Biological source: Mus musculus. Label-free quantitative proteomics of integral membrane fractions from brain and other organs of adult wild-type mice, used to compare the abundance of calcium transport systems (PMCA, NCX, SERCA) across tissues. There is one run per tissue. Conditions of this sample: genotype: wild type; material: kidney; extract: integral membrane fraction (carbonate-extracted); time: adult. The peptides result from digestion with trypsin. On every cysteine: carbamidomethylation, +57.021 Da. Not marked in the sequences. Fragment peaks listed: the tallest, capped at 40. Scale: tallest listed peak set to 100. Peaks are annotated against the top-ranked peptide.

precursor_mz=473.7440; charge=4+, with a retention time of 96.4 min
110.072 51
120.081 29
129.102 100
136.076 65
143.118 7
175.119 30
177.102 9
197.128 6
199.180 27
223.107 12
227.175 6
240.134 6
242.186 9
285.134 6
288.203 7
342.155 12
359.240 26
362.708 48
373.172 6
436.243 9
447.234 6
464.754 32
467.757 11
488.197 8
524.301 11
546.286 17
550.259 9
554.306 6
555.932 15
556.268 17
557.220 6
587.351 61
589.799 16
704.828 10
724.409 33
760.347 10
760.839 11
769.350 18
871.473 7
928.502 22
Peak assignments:
175.119 y1
288.203 y2
359.240 y3
587.351 y5
724.409 y6
362.708 y6(2+)
871.473 y7
436.243 y7(2+)
928.502 y8
464.754 y8(2+)
546.286 y9(2+)
589.799 y10(2+)
704.828 y12(2+)
769.350 y13(2+)
555.932 y14(3+)
227.175 b2
760.347 y13-H2O(2+)
760.839 y13-NH3(2+)
199.180 a2
242.186 internal-LK
285.134 internal-FH
342.155 internal-GFH
373.172 internal-KED
488.197 internal-KEDD
110.072 Imm-H
120.081 Imm-F
136.076 Imm-Y
556.268 y14(3+) 13C
Interpretation: LLKEDDSYGFHLN[+0.9840]AIR
Probability correct: 98%
PTMs: deamidation on N13
Chemical formula: C85H130N22O27
Precursor error: -0.4 ppm
Species: Mus musculus
Residues the ladder does not order: L12-N13